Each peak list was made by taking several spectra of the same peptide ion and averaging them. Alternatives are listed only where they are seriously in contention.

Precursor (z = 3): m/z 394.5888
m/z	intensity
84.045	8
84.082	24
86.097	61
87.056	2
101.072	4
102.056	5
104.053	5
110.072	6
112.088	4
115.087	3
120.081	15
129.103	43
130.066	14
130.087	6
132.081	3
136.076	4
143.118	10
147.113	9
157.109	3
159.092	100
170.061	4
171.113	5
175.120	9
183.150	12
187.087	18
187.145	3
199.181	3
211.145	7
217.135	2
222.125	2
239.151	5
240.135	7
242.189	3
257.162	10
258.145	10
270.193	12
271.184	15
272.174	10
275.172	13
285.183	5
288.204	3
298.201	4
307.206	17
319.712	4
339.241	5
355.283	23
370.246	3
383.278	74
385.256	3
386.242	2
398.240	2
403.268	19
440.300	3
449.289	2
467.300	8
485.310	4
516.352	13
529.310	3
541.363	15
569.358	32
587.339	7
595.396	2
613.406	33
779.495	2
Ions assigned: 147.113 -> y1 +K; 275.172 -> y2 +Q; 403.268 -> y3 +K; 516.352 -> y4 +I; 613.406 -> y5 +P; 307.206 -> y5^2; 270.193 -> b2 +RL; 383.278 -> b3 +L; 569.358 -> b4 +W; 285.183 -> b4^2; 779.495 -> b6 +PI; 129.103 -> y1-H2O; 130.087 -> y1-NH3; 257.162 -> y2-H2O; 258.145 -> y2-NH3; 385.256 -> y3-H2O; 386.242 -> y3-NH3; 355.283 -> a3; 541.363 -> a4; 183.150 -> internal-PI-CO; 211.145 -> internal-PI; 242.189 -> internal-IK; 339.241 -> internal-PIK; 370.246 -> internal-IKQ; 467.300 -> internal-PIKQ; 84.045 -> Q-NH3 immonium; 84.082 -> K-NH3 immonium; 86.097 -> L/I immonium; 101.072 -> Q immonium; 112.088 -> R-NH3 immonium; 159.092 -> W immonium
Sequence: RLLWPIKQK
Match confidence: firm
Alternatives: none in contention
Elemental formula: C57H96N16O11
Theoretical neutral mass: 1180.7444 Da
Matched intensity: 76%
Source protein: Catalase-peroxidase (katG, P13029)
Protein's organism: Escherichia coli
Residues the ladder does not order: R1-L2

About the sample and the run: Sample: Escherichia coli. Fragmented by HCD.